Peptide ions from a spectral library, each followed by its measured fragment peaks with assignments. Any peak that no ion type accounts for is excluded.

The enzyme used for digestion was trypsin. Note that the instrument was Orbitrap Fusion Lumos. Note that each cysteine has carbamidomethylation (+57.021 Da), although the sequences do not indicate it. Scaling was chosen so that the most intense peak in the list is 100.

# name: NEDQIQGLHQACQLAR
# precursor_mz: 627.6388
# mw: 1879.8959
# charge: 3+
101.071,5 immonium Q
102.055,10 immonium E
110.071,12 immonium H
175.119,15 y1
216.098,31 a2
226.082,18 b2-H2O
227.066,8 b2-NH3
242.150,4 int QI
244.092,43 b2
246.156,7 y2
299.171,5 int IQG
342.094,6 b3-NH3
357.177,6 int DQI
359.120,8 b3
359.238,4 y3
436.229,4 int QGLH
487.177,6 b4
487.296,5 y4
548.785,4 y9^2+
647.328,18 y5
718.365,41 y6
829.401,7 y7-NH3
846.423,61 y7
983.483,100 y8
1096.558,10 y9
1153.586,76 y10
1264.622,77 y11-NH3
1281.641,43 y11
1394.730,37 y12
1505.763,42 y13-NH3
1522.795,13 y13
1620.793,9 y14-NH3
1637.815,48 y14
1766.862,7 y15
Est. probability: 99%

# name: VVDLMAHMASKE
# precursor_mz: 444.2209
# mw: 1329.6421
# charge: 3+
102.055,4 immonium E
104.053,12 immonium M
110.071,19 immonium H
130.050,6 y1-H2O
148.060,16 y1
171.149,100 a2
187.108,6 int VD-CO
198.124,5 int SK-H2O
199.144,17 b2
201.123,77 int DL-CO
209.103,12 y4-NH3^2+
215.102,11 int VD
216.134,20 int SK
229.118,31 int DL
259.129,4 y2-NH3
269.106,15 int HM
276.155,14 y2
314.171,6 b3
328.187,9 int VDL
340.143,46 int MAH
360.158,12 int DLM
363.187,11 y3
411.180,12 int AHMA
418.212,3 int MASK
427.174,7 int HMAS
431.194,4 int DLMA
434.225,15 y4
471.183,10 int MAHM
565.265,21 y5
684.308,4 y6-H2O
702.323,43 y6
773.359,42 y7
904.401,38 y8
1017.485,16 y9
1132.512,20 y10
Est. probability: 99%

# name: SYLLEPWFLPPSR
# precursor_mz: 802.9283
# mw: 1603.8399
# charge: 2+
136.076,2 immonium Y
175.118,3 y1
199.180,3 int LL-CO
223.107,19 a2
227.175,4 int LL
243.134,3 int LE
251.102,28 b2
256.143,3 int PW-CO
284.138,5 int PW
364.186,20 b3
431.208,6 int PWF
439.229,10 y4-NH3
456.257,30 y4
477.263,3 b4
569.338,6 y5
716.406,9 y6
902.489,5 y7
982.524,3 y8-NH3
999.539,100 y8
1128.578,17 y9
1241.668,12 y10
Est. probability: 99%